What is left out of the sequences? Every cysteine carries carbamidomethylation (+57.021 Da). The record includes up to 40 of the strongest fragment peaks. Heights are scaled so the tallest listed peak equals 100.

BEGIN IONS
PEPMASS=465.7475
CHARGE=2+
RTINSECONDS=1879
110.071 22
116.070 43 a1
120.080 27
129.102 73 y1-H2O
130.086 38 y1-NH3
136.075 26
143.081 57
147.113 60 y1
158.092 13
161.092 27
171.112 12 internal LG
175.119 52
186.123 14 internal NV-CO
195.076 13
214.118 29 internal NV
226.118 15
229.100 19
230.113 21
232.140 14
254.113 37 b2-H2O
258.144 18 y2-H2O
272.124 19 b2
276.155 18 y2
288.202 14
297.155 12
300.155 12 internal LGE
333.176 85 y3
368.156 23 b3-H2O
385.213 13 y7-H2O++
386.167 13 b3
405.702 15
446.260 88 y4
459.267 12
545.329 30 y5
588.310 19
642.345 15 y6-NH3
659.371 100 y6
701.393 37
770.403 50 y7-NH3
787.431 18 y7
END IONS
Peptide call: [Acetyl]-TQNVLGEK 0.99
PTMs: acetylation on the N-terminus
Theoretical neutral mass: 929.4818 Da
Error: -1.5 ppm
Backbone bonds with an ion: 7 of 7
From protein: Small ribosomal subunit protein uS3 (RPS3, P23396)
Residues: 55-62
Organism: Homo sapiens
Precursor neutral mass: 929.480 Da
Stretches of unproven order: none

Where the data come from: Origin (species): Homo sapiens. Experimental condition: clinical group: histologically normal; time: adult; material: testis; extract: SDS-PAGE gel protein fractionation; method: gel fractionation, LTQ Orbitrap Elite; fraction: 18. Digestion: trypsin. Ions fragmented via HCD.